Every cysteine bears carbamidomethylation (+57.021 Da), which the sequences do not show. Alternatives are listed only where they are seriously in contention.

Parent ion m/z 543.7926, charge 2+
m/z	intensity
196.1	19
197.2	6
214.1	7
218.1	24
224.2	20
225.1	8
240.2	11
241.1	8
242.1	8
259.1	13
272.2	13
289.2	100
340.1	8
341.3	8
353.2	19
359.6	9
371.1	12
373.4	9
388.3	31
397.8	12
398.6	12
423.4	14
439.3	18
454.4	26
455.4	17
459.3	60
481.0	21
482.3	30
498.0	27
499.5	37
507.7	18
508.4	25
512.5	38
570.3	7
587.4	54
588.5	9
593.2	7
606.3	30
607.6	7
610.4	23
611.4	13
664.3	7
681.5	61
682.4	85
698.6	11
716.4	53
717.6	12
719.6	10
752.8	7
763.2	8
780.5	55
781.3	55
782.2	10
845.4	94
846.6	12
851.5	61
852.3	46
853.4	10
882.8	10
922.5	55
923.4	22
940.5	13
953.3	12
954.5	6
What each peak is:
m/z 218.1: y2
m/z 289.2: y3
m/z 388.3: y4
m/z 459.3: y5
m/z 587.4: y6
m/z 716.4: y7
m/z 845.4: y8
m/z 423.4: y8²⁺
m/z 242.1: b2
m/z 371.1: b3
m/z 940.5: b9
m/z 272.2: y3-NH3
m/z 570.3: y6-NH3
m/z 224.2: b2-H2O
m/z 353.2: b3-H2O
m/z 482.3: b4-H2O
m/z 610.4: b5-H2O
m/z 922.5: b9-H2O
m/z 214.1: a2
m/z 588.5: y6 M+1
m/z 717.6: y7 M+1
m/z 846.6: y8 M+1
Proposed peptides: {"QLEEQAVAAK": "99%"}
Modifications: none
Mass error: -1.0 ppm
From protein: Surfactin synthase subunit 1 (srfAA, P27206)
Position in protein: 3317-3326
Measured neutral mass: 1085.571 Da
Stretches of unproven order: Q1-L2

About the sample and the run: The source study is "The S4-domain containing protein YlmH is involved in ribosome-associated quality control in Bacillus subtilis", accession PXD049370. The specimen is from Bacillus subtilis subsp. subtilis str. 168. Experimental condition: strain: 168; material: cells; medium: LB; extract: anti-FLAG affinity pull-down, in-gel tryptic digest. Proteins were digested with trypsin. Recorded on Q Exactive Plus. Fragment masses are of low resolution, good to about 0.5 m/z.